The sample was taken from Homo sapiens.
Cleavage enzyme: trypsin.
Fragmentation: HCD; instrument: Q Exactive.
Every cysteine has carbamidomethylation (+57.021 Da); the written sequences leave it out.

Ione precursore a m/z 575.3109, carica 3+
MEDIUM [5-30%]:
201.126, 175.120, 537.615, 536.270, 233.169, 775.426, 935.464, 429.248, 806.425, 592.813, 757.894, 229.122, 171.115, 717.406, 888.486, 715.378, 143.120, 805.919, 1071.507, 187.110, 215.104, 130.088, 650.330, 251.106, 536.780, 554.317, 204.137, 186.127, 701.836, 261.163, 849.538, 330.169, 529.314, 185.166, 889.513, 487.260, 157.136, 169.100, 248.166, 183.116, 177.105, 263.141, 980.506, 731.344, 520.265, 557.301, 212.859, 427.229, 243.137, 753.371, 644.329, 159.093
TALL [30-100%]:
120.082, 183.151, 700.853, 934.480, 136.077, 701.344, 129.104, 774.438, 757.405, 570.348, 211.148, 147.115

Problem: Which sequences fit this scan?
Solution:
- LPITDLHCGFGGPLAR | secure, 99%

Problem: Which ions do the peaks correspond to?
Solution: 120.082 Imm-F; 175.120 y1; 183.151 a2; 211.148 b2; 330.169 internal-ITD; 427.229 internal-PITD; 536.270 y10 2+; 537.615 y15 3+; 570.348 y6; 592.813 y11 2+; 650.330 y12 2+; 700.853 y13 2+; 717.406 y7; 757.405 y8-NH3; 774.438 y8; 805.919 y15 2+; 806.425 y15 2+ iso1; 934.480 y9